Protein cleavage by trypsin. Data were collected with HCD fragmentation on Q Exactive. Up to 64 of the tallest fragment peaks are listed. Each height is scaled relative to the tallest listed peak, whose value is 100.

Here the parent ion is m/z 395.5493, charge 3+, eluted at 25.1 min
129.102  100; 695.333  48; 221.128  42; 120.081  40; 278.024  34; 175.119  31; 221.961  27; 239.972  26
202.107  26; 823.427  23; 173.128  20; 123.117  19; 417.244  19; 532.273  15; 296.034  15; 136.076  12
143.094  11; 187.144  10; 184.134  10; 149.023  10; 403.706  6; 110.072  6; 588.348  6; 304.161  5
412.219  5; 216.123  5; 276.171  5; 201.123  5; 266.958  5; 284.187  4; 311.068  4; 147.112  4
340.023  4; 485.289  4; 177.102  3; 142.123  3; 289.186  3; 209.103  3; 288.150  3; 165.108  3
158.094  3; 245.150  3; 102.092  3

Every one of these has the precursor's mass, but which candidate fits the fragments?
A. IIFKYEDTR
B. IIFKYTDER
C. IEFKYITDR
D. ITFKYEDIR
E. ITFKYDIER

Result: E, ITFKYDIER. b and y ions matched in the spectrum: 2 for A, 2 for B, 1 for C, 5 for D and 7 for E.

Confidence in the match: firm
Explained peaks: 120.081 (Imm-F), 136.076 (Imm-Y), 158.094 (y1-NH3), 175.119 (y1), 187.144 (a2), 304.161 (y2), 403.706 (y6-NH3++), 412.219 (y6++), 417.244 (y3), 532.273 (y4), 695.333 (y5), 823.427 (y6)